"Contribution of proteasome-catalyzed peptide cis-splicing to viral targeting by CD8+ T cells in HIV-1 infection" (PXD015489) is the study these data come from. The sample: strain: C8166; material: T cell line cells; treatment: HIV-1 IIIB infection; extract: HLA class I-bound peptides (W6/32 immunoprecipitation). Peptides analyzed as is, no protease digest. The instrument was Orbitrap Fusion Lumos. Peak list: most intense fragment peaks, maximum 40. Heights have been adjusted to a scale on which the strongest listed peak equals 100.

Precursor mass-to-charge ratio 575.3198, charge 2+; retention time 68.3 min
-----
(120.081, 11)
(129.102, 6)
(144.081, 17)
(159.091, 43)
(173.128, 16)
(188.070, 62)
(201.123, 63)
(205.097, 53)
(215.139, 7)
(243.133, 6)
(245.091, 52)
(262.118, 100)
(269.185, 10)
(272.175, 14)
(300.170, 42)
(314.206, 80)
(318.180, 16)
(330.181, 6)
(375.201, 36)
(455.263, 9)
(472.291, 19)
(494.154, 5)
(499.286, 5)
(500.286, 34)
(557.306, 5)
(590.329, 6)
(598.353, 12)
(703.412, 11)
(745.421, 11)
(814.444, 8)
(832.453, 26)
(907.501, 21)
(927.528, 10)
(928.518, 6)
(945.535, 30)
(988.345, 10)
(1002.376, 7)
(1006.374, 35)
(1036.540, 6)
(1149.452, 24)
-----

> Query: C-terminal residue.
Tryptophan [W].

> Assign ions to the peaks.
205.097  y1
318.180  y2
907.501  y7
1036.540  y8
243.133  b2
499.286  b4
598.353  b5
745.421  b6
832.453  b7
945.535  b8
300.170  y2-18
814.444  b7-18
927.528  b8-18
928.518  b8-17
215.139  a2
375.201  int. QVF
120.081  immonium F
159.091  immonium W

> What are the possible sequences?
#1 LEKQVFSLW | firm

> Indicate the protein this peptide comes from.
Protein SFI1 homolog (SFI1, A8K8P3), residues 518 to 526.

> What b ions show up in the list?
b2, b4, b5, b6, b7 and b8.

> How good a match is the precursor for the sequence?
Compared with the calculated m/z (575.3188), the error amounts to +1.8 ppm.